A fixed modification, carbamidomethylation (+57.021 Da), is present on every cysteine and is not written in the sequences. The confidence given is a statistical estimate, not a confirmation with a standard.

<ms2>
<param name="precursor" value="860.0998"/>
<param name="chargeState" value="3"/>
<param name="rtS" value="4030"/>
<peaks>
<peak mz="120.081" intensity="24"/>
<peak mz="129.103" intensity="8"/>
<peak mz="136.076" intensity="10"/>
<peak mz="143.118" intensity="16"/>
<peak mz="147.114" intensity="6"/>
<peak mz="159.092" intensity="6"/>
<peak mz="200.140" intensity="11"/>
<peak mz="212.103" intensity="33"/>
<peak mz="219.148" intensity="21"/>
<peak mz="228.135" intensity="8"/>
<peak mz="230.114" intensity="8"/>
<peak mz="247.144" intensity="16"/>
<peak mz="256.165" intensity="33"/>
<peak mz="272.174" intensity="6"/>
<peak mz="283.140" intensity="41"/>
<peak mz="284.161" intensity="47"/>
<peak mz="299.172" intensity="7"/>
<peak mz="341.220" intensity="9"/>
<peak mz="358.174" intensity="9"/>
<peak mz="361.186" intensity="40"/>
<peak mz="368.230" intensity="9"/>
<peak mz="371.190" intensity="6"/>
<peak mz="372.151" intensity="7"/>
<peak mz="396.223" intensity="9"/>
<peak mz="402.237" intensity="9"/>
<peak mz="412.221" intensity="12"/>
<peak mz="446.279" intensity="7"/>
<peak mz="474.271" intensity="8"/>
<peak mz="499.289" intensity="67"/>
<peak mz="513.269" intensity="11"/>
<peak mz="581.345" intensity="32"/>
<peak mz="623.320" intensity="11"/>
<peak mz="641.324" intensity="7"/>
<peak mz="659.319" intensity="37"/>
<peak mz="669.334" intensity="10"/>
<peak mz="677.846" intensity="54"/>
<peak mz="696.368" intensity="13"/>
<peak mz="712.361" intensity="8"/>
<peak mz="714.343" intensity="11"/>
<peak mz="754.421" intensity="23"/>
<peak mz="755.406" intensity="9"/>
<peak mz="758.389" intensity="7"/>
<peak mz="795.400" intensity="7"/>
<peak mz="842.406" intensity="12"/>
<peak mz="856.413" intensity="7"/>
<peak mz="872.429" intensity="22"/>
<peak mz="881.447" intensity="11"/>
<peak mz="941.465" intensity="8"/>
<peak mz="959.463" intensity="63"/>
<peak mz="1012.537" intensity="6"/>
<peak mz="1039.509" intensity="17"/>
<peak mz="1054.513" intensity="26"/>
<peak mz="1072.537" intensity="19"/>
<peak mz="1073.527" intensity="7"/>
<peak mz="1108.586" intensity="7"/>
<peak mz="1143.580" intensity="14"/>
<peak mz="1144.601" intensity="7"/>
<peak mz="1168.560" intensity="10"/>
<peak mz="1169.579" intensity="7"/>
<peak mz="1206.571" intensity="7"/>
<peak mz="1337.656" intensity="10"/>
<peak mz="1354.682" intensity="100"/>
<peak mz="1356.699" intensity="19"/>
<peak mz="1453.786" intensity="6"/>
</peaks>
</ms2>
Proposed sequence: (+42.01)-AGIQTQLDQGAVPNAISNVCPPGTK 0.99
Chemical formula: C109H180N32O38S
Calculated monoisotopic mass: 2577.2857 Da
Precursor mass error: -3.2 ppm
Organism: Aspergillus oryzae
Measured neutral mass: 2577.278 Da
Identified fragments: 1354.68 is y13+, 499.29 is y5+, 959.46 is y9+, 677.85 is y13++, 284.16 is b3+, 283.14 is int PNA, 659.32 is y6+, 212.10 is int PN, 256.17 is a3+, 1054.51 is b10+, 754.42 is b7+, 872.43 is y8+, 1072.54 is y10+, 1143.58 is y11+, 412.22 is b4+, 513.27 is b5+, 623.32 is b6-H2O+, 669.33 is y13-NH3++, 1337.66 is y13-NH3+, 402.24 is y4+, 358.17 is int QTQ, 396.22 is int PNAI, 129.10 is y1-H2O+, 230.11 is int QT, 941.47 is y9-H2O+, 228.14 is int GAV, 372.15 is int DQGA, 299.17 is int GIQ, 758.39 is y7+, 641.32 is b6+, 371.19 is y7-NH3++, 147.11 is y1+

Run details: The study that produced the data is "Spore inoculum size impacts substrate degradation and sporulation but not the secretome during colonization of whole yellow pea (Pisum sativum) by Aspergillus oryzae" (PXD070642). Species in the dataset: Lathyrus oleraceus and Aspergillus oryzae RIB40. Enzyme: trypsin. The mass spectrometer was Orbitrap Exploris 480.